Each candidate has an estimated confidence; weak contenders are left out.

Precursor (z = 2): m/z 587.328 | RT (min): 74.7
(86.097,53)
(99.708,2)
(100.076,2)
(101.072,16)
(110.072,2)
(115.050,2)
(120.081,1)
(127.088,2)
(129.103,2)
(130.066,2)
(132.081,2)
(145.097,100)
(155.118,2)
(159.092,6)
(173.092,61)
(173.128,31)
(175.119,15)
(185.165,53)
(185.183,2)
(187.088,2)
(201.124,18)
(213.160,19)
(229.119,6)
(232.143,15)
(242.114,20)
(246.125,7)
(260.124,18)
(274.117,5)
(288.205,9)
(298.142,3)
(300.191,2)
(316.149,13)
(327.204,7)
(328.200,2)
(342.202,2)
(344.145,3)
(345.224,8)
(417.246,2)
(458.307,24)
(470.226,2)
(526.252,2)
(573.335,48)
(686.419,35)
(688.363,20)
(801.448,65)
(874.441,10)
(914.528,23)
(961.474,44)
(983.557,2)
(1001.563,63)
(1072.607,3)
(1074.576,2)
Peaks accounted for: L/I immonium 86.097, a2 145.097, b2 173.092, SL-CO internal 173.128, y1 175.119, SL internal 201.124, LD internal 229.119, y2 232.143, b3-H2O 242.114, b3 260.124, SLD-H2O internal 298.142, SLD internal 316.149, y3-NH3 328.200, LDL internal 342.202, DLD internal 344.145, y3 345.224, y4 458.307, b5-H2O 470.226, y5 573.335, y6 686.419, y7 801.448, y8 914.528, y9-H2O 983.557, y9 1001.563, y10 1072.607
Assignment: TASLDLDLIGR
Estimated probability: 99%
Other possibilities: none
Mods: none
Formula: C50H88N14O18
Calculated mass: 1172.6401 Da
Share of listed intensity explained: 74%
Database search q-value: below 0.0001
Observed mass: 1172.641 Da

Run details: This sample is of Microbacterium sp. origin. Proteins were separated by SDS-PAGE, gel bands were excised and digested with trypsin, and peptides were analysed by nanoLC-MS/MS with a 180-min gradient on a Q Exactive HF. Conditions of this sample: strain: HG3. The sample was digested using trypsin. MS/MS acquired on Q Exactive HF.